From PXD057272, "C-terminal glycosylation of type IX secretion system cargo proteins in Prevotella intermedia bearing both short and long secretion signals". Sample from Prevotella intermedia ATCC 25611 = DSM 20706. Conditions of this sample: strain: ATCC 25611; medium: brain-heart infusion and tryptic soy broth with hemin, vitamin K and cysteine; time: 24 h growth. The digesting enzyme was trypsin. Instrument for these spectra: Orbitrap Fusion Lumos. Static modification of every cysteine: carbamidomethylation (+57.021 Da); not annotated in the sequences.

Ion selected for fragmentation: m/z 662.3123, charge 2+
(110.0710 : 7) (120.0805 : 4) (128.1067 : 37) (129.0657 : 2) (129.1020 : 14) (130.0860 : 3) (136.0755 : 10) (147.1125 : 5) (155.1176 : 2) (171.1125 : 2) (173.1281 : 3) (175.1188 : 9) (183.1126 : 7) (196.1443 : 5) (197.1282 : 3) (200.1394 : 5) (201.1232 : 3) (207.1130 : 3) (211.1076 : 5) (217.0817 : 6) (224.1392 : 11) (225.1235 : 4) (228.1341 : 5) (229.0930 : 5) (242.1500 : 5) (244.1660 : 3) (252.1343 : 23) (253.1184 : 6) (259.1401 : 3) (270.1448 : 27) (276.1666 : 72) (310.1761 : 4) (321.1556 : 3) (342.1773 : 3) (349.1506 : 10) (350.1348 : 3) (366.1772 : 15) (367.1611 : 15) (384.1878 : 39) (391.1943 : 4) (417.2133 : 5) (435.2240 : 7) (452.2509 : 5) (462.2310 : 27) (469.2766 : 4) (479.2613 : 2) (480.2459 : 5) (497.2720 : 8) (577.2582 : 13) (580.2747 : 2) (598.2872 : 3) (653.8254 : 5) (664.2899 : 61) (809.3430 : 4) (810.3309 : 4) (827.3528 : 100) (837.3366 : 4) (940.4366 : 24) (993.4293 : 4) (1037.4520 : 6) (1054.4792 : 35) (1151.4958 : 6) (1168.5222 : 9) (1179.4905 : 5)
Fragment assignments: y1 (175.1188), y2 (276.1666), y3 (391.1943), y4 (462.2310), y5 (577.2582), y6 (664.2899), y7 (827.3528), y8 (940.4366), y9 (1054.4792), y10 (1168.5222), b2 (270.1448), b3 (384.1878), b4 (497.2720), y2-NH3 (259.1401), y7-H2O (809.3430), y7-NH3 (810.3309), y9-NH3 (1037.4520), y10-NH3 (1151.4958), b2-H2O (252.1343), b2-NH3 (253.1184), b3-H2O (366.1772), b3-NH3 (367.1611), b4-H2O (479.2613), b4-NH3 (480.2459), a1 (128.1067), a2 (242.1500), a4 (469.2766), internal-NL-CO (200.1394), internal-DT (217.0817), internal-NL (228.1341), internal-NN (229.0930), internal-NNL (342.1773), imm Y (136.0755)
Candidate: [+42.0106]-LNNLYSDADTR
Probability correct: 30%
Alternatives: other (confidence 70%)
Measured neutral mass: 1322.610 Da